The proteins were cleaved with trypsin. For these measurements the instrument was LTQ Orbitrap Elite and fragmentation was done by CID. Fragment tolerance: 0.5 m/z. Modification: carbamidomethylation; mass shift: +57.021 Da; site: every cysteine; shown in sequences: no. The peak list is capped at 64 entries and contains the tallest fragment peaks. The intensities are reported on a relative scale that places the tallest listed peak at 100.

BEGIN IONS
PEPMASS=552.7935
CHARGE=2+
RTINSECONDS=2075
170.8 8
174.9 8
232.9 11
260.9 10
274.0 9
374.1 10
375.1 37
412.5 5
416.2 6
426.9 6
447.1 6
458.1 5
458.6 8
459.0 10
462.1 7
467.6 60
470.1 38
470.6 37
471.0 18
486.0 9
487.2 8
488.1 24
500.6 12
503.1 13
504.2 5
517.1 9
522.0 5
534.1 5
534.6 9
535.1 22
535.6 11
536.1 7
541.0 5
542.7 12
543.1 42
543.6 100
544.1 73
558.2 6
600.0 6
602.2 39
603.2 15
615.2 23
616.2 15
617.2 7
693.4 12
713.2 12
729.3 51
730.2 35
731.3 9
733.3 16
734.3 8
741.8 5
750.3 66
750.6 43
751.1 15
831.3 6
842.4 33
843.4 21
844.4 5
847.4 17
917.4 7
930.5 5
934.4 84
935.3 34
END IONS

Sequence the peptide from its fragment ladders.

The precursor ion (m/z 552.7935, charge 2+) has a neutral mass of 1103.572 Da.

y ladder (C-terminus first), start = water + proton (19.018):
y1 174.9: +155.9 = R
y2 274.0: +99.1 = V
y3 375.1: +101.1 = T
y4 488.1: +113.0 = L/I
y5 602.2: +114.1 = N
y6 733.3: +131.1 = M
y7 847.4: +114.1 = N
y8 934.4: +87.0 = S
Going from the last y ion to the whole peptide (MH+): 170.2 = a mass that would fit A + V, or G + L/I

b ions in order from the N-terminus, measured from a proton (1.007):
b(n) 503.1: +502.1 = a gap that this step does not resolve
b(n) 617.2: +114.1 = N
b(n) 831.3: +214.1 = a mass that would fit D + V, or L/I + T
Between the last b ion and the whole peptide (MH+ - H2O): 255.3 = a mass that would fit R + V

Partial sequence: (170.2 Da)SNMNLTVR. Each L may be isoleucine.

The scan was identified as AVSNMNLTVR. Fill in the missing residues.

Gap 170.2 -> AV (170.106)
Its calculated mass is 1103.576 Da, and the precursor gives 1103.572.

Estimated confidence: 0.99
Matched peaks: 543.6 -> precursor-H2O++; 934.4 -> y8; 467.6 -> y8++; 602.2 -> y5; 375.1 -> y3; 935.3 -> y8 iso1; 488.1 -> y4; 847.4 -> y7; 733.3 -> y6; 603.2 -> y5 iso1; 503.1 -> b5; 713.2 -> b7-NH3; 274.0 -> y2; 517.1 -> y9++; 174.9 -> y1; 734.3 -> y6 iso1; 458.6 -> y8-H2O++; 617.2 -> b6; 917.4 -> y8-NH3; 831.3 -> b8; 600.0 -> b6-NH3; 504.2 -> b5 iso1